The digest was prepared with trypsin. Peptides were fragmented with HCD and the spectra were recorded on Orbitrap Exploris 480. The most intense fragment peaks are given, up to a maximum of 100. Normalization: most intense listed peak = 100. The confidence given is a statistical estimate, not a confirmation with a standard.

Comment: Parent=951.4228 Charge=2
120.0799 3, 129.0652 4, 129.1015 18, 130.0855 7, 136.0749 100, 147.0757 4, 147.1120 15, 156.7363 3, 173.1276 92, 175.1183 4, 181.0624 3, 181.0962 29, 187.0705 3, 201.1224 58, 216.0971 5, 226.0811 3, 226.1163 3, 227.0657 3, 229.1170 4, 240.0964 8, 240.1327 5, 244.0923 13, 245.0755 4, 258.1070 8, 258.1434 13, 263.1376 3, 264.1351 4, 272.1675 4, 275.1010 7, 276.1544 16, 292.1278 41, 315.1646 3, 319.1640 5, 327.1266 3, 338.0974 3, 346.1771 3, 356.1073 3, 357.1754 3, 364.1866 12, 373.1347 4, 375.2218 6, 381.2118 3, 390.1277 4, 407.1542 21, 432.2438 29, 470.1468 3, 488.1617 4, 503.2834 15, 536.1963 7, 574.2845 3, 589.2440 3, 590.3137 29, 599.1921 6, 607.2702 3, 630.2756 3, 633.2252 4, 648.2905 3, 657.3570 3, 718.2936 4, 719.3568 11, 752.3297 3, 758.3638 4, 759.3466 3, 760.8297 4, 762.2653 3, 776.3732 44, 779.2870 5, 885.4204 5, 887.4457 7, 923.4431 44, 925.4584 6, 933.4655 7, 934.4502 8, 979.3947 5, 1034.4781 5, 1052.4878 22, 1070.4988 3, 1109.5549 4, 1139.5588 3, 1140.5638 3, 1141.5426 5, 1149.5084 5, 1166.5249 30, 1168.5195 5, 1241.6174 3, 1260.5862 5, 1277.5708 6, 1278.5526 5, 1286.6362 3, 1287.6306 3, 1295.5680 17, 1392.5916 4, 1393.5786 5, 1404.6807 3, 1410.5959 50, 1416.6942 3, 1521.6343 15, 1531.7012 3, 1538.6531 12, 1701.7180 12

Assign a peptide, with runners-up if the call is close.
TVYQDENEFGESAGVEK, firm

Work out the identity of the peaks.
| m/z | ion |
|---|---|
| 147.1120 | y1 |
| 276.1544 | y2 |
| 375.2218 | y3 |
| 432.2438 | y4 |
| 503.2834 | y5 |
| 590.3137 | y6 |
| 719.3568 | y7 |
| 776.3732 | y8 |
| 923.4431 | y9 |
| 1052.4878 | y10 |
| 1166.5249 | y11 |
| 1295.5680 | y12 |
| 648.2905 | y12(2+) |
| 1410.5959 | y13 |
| 1538.6531 | y14 |
| 1701.7180 | y15 |
| 201.1224 | b2 |
| 364.1866 | b3 |
| 607.2702 | b5 |
| 979.3947 | b8 |
| 129.1015 | y1-H2O |
| 130.0855 | y1-NH3 |
| 258.1434 | y2-H2O |
| 758.3638 | y8-H2O |
| 759.3466 | y8-NH3 |
| 1034.4781 | y10-H2O |
| 1149.5084 | y11-NH3 |
| 1277.5708 | y12-H2O |
| 1278.5526 | y12-NH3 |
| 1392.5916 | y13-H2O |
| 1393.5786 | y13-NH3 |
| 1521.6343 | y14-NH3 |
| 760.8297 | y14-H2O(2+) |
| 346.1771 | b3-H2O |
| 718.2936 | b6-H2O |
| 173.1276 | a2 |
| 129.0652 | int. AG |
| 187.0705 | int. GE |
| 216.0971 | int. SAG |
| 227.0657 | int. DE-H2O |
| 229.1170 | int. VE |
| 244.0923 | int. QD |
| 245.0755 | int. DE |
| 263.1376 | int. VY |
| 264.1351 | int. YQ-CO |
| 292.1278 | int. YQ |
| 315.1646 | int. SAGV |
| 357.1754 | int. AGVE |
| 373.1347 | int. QDE |
| 407.1542 | int. YQD |
| 488.1617 | int. DENE |
| 536.1963 | int. YQDE |
| 120.0799 | Imm-F |
| 136.0749 | Imm-Y |

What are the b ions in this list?
b2, b3, b5 and b8.

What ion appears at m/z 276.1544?
The peak at m/z 276.1544 belongs to y2, i.e. the last 2 residues (EK), charge 1+.

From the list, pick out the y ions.
y1, y2, y3, y4, y5, y6, y7, y8, y9, y10, y11, y12, y13, y14 and y15.